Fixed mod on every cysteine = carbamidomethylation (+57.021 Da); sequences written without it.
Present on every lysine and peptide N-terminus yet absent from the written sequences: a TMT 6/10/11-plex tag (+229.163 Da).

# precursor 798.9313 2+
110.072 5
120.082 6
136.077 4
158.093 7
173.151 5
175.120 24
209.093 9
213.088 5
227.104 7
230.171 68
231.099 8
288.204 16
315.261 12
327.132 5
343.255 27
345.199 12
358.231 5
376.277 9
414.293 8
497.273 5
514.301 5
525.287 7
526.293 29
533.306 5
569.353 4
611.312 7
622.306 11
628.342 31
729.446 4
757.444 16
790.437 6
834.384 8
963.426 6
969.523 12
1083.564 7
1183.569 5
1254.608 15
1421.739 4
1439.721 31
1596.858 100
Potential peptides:
#1 IAGTGQPDNPELR [firm, 99%]
Modifications: only the fixed ones; Chemical formula: C65[13C]4H114N19[15N]O23; Theoretical neutral mass: 1595.8470 Da; Precursor mass error: +0.6 ppm; Share of listed intensity explained: 67%; Bonds covered: 7 of 12; Protein's organism: Cupriavidus necator; Stretches of unproven order: G3-Q6, P7-D8, P10-E11
Explained peaks: y1-NH3 (158.093) | y1 (175.120) | intact tag (230.171) | y2 (288.204) | a1 (315.261) | PDN internal (327.132) | b1 (343.255) | b2 (414.293) | y4-NH3 (497.273) | y4 (514.301) | y5-NH3 (611.312) | y5 (628.342) | a6 (729.446) | b6 (757.444) | b8 (969.523) | b9 (1083.564) | y11 (1183.569) | y12 (1254.608) | prec (1596.858)

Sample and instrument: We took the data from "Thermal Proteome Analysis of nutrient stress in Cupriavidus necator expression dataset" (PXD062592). The biological source of the sample is Cupriavidus necator H16. The sample: strain: H16; material: cells. The proteins had been digested by trypsin. Acquired on Q Exactive. Fragment peaks have been charge-reduced to 1+ wherever their charge could be determined.